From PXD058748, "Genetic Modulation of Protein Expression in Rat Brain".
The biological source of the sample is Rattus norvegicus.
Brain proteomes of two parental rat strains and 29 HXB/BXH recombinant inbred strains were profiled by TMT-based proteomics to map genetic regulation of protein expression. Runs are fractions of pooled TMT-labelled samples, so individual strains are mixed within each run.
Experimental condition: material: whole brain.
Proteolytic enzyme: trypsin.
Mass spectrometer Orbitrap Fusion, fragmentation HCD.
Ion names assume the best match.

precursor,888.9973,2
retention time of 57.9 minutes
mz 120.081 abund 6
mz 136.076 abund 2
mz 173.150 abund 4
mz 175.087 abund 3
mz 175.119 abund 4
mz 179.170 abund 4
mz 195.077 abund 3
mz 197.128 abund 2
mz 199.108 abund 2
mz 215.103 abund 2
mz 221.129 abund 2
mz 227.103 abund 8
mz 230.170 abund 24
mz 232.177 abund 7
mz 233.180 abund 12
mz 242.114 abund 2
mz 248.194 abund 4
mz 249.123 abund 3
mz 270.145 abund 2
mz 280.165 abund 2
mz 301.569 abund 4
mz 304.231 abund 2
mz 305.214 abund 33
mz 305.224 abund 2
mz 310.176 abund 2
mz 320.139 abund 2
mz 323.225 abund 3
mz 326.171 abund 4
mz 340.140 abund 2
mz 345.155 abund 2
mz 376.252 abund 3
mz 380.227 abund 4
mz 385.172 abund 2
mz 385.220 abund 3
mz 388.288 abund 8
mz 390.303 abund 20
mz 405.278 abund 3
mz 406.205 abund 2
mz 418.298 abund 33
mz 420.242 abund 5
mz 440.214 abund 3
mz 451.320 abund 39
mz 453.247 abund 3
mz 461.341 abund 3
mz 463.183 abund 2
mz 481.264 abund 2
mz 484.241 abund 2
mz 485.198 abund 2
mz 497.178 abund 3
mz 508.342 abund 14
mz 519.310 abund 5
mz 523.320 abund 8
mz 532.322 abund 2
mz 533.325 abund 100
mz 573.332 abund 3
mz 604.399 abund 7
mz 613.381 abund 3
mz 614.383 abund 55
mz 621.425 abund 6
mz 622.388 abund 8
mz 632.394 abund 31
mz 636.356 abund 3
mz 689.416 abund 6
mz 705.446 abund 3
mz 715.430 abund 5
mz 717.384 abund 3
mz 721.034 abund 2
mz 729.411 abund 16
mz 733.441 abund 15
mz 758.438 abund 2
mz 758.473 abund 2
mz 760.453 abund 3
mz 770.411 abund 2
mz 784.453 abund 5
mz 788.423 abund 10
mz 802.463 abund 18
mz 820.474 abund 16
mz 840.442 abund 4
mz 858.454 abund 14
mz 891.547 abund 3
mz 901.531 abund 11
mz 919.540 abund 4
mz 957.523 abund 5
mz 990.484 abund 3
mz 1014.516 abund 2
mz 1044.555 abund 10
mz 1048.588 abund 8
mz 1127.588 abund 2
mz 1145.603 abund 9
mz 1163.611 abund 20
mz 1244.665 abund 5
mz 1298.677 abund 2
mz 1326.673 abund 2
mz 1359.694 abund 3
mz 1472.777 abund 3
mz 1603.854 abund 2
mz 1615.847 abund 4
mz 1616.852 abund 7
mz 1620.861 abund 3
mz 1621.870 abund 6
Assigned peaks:
451.320  y1 +K(tmtpro)
614.383  y2 +Y
729.411  y3 +D
858.454  y4 +E
957.523  y5 +V
1044.555  y6 +S
1145.603  y7 +T
1244.665  y8 +V
1359.694  y9 +D
418.298  b1 +(tmtpro)-L
533.325  b2 +D
632.394  b3 +V
733.441  b4 +T
820.474  b5 +S
919.540  b6 +V
1048.588  b7 +E
1163.611  b8 +D
1326.673  b9 +Y
840.442  y4-H2O
1127.588  y7-H2O
715.430  b4-H2O
802.463  b5-H2O
901.531  b6-H2O
390.303  a1
604.399  a3
705.446  a4
891.547  a6
1298.677  a9
215.103  int(DV)
136.076  immonium Y
305.214  cleaved tag
Top hit: (tmtpro)-LDVTSVEDYK(tmtpro)
Est. probability: 99%
Modified residues: a TMTpro tag on the N-terminus and a TMTpro tag on K10
Calculated monoisotopic mass: 1775.9802 Da
Precursor error: -0.1 ppm
Share of listed intensity explained: 64%
Cleavages seen: 9 of 9
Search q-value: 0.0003
Residues whose order the peaks leave open: none